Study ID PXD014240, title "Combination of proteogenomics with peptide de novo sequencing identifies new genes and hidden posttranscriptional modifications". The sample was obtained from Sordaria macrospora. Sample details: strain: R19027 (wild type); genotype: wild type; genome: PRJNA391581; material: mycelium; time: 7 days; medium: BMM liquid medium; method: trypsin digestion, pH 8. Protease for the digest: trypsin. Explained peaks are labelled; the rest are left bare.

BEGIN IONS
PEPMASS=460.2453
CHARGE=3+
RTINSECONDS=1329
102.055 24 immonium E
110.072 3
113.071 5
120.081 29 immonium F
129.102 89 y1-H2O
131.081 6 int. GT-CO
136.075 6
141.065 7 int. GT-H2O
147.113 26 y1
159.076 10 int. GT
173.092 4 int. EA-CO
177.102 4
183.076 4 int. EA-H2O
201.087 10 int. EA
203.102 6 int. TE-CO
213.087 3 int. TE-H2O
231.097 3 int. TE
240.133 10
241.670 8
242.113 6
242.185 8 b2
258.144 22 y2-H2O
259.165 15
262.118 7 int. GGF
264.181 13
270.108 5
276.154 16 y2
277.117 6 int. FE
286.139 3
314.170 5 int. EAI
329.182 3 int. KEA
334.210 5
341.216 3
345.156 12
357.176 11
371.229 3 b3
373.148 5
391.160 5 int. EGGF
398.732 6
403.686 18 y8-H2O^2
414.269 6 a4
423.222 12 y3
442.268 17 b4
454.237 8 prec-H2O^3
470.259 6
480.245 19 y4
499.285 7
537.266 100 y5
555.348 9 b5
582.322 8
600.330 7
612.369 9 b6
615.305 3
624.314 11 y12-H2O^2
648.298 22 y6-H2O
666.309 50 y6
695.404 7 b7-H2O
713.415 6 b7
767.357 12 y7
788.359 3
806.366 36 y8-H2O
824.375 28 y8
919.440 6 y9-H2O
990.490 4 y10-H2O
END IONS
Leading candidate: LKEAIGTEGGFEK
Probability: 99%
Could also be: n/a
Theoretical neutral mass: 1377.7140 Da; Precursor mass error: +0.1 ppm; Matched intensity: 81%; Bonds covered: 11 of 12; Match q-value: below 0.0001; Protein match: D-lactate dehydratase (SMACR_04729, A0A8S8ZJI7); Order not shown by the fragments: L1-K2